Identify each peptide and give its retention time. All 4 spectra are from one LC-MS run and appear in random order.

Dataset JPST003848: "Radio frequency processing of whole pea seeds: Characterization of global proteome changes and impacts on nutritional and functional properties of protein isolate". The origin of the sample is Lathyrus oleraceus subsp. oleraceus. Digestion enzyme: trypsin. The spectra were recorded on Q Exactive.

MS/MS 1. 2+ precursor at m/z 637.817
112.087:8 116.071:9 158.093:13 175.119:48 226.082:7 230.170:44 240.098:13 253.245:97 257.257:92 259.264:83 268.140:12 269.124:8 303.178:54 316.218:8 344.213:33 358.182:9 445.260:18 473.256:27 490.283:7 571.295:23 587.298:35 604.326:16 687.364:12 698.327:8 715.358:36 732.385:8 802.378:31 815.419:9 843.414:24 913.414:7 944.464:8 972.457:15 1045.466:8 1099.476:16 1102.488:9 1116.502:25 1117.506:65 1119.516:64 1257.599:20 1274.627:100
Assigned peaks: {"y1 +R": 175.119, "y2 +Q": 303.178, "y6": 802.378, "b1 +[TMT6plex]-N": 344.213, "b2 +E": 473.256, "b3 +N": 587.298, "b4 +Q": 715.358, "b5 +Q": 843.414, "b6 +E": 972.457, "y1-NH3": 158.093, "y7-H2O": 913.414, "b4-NH3": 698.327, "a1": 316.218, "a2": 445.260, "a4": 687.364, "a5": 815.419, "a6": 944.464, "precursor": 1274.627, "imm. R-NH3": 112.087, "whole tag": 230.170}
Peptide: [TMT6plex]-NENQQEQR (almost certain)
Recorded at 3.6 min

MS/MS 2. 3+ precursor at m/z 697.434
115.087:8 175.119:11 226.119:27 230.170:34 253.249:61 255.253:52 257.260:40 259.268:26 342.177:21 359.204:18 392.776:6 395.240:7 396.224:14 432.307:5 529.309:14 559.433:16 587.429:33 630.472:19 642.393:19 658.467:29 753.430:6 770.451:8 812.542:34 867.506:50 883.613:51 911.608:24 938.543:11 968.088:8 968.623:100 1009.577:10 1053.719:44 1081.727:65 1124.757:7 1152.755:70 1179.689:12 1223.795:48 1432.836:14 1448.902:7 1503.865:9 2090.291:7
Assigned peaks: {"y1 +R": 175.119, "y3 +PS": 359.204, "y5 +GI": 529.309, "y6 +I": 642.393, "y7 +Q": 770.451, "y8 +P": 867.506, "y9 +A": 938.543, "y10 +A": 1009.577, "y12 +GL": 1179.689, "y15 +PGV": 1432.836, "y16 +A": 1503.865, "b1 +[TMT6plex]-K[TMT6plex]": 587.429, "b2 +A": 658.467, "b4 +PG": 812.542, "b5 +V": 911.608, "b6 +G": 968.623, "b8 +LA": 1152.755, "b9 +A": 1223.795, "b11 +PQ": 1448.902, "y3-NH3": 342.177, "y7-NH3": 753.430, "a1": 559.433, "a2": 630.472, "a5": 883.613, "a8": 1124.757, "precursor": 2090.291, "internal-PQ": 226.119, "internal-PQIG": 396.224, "whole tag": 230.170}
Peptide: [TMT6plex]-K[TMT6plex]APGVGLAAPQIGIPSR (almost certain)
Recorded at 54.7 min

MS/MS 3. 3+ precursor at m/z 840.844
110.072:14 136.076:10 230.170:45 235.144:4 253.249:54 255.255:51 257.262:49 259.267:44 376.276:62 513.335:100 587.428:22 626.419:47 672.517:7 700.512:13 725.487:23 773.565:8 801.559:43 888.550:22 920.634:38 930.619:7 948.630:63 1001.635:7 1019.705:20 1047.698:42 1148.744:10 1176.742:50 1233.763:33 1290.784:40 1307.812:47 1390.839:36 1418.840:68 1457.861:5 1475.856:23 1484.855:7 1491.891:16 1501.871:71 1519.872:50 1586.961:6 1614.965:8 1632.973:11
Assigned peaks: {"y1 +K[TMT6plex]": 376.276, "y2 +H": 513.335, "y3 +L": 626.419, "y4 +V": 725.487, "y5 +Y": 888.550, "y6 +L": 1001.635, "b1 +[TMT6plex]-K[TMT6plex]": 587.428, "b2 +L": 700.512, "b3 +T": 801.559, "b4 +F": 948.630, "b5 +V": 1047.698, "b6 +E": 1176.742, "b7 +G": 1233.763, "b8 +G": 1290.784, "b9 +Q": 1418.840, "b11 +TL": 1632.973, "b4-H2O": 930.619, "b10-H2O": 1501.871, "b11-H2O": 1614.965, "a2": 672.517, "a3": 773.565, "a4": 920.634, "a5": 1019.705, "a6": 1148.744, "a9": 1390.839, "imm. H": 110.072, "imm. Y": 136.076, "whole tag": 230.170}
Peptide: [TMT6plex]-K[TMT6plex]LTFVEGGQTLYVLHK[TMT6plex] (almost certain)
Recorded at 60.3 min

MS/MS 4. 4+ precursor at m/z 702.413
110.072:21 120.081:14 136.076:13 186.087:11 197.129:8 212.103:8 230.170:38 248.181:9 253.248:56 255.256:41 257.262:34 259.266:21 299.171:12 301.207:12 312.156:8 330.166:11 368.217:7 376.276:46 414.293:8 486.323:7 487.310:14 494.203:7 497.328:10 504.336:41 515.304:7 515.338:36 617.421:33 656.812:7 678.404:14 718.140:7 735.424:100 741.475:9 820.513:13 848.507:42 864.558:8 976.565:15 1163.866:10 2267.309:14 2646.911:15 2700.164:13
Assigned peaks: {"y1 +K[TMT6plex]": 376.276, "y2 +Q": 504.336, "y3 +L": 617.421, "b1 +[TMT6plex]-A": 301.207, "b2 +L": 414.293, "b3 +T": 515.338, "b4 +Y": 678.404, "b5 +G": 735.424, "b6 +I": 848.507, "b7 +Q": 976.565, "y2-H2O": 486.323, "y2-NH3": 487.310, "b3-H2O": 497.328, "a6": 820.513, "internal-GQ": 186.087, "internal-GIQ": 299.171, "internal-ITD-H2O": 312.156, "internal-ITD": 330.166, "imm. Y": 136.076, "whole tag": 230.170}
Peptide: [TMT6plex]-ALTYGIQIGQITDIMQTLLQK[TMT6plex] (almost certain)
Recorded at 108.2 min